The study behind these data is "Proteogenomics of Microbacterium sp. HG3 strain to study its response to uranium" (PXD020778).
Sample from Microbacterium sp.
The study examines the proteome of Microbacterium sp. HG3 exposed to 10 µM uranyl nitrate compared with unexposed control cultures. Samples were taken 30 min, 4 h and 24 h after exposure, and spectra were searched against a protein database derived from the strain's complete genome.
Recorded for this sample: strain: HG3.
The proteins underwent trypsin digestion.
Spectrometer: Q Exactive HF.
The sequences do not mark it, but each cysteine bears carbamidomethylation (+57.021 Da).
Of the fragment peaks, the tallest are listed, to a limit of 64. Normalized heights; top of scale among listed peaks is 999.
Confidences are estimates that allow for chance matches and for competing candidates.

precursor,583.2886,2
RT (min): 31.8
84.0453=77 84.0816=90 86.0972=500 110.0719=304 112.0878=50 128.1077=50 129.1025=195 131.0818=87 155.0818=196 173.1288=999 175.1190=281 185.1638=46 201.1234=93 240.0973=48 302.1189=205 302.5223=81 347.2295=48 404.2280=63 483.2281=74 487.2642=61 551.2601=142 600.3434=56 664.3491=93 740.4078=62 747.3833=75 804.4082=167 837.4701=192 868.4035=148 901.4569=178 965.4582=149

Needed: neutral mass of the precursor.
From (m/z − 1.00728) × 2 we get 1164.563 Da.

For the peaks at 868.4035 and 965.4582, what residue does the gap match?
Here the gap is 97.0547, a match for proline (P) with its residue mass of 97.0528.

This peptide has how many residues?
11 amino acid residues.

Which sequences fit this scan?
SIPGM(+15.99)LM(+15.99)ASAR (very high)

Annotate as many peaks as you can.
- 173.1288: a2
- 86.0972: Imm-L/I
- 175.1190: y1
- 302.1189: int. PGM(+15.99)
- 155.0818: int. PG
- 901.4569: y9-CH4SO
- 804.4082: y8-CH4SO
- 965.4582: y9
- 868.4035: y8
- 551.2601: y5
- 201.1234: b2
- 664.3491: y6
- 747.3833: y7-CH4SO
- 483.2281: y9^2+
- 404.2280: y4
- 487.2642: y5-CH4SO
- 600.3434: y6-CH4SO
- 112.0878: Imm-R-NH3

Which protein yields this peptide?
Dihydroxy-acid dehydratase (ilvD, A0A4Y3QME5, Microbacterium testaceum), residues 137 to 147 (shared; other genes: 1).

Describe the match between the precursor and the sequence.
The mass error is -0.4 ppm, as the calculated m/z is 583.2888.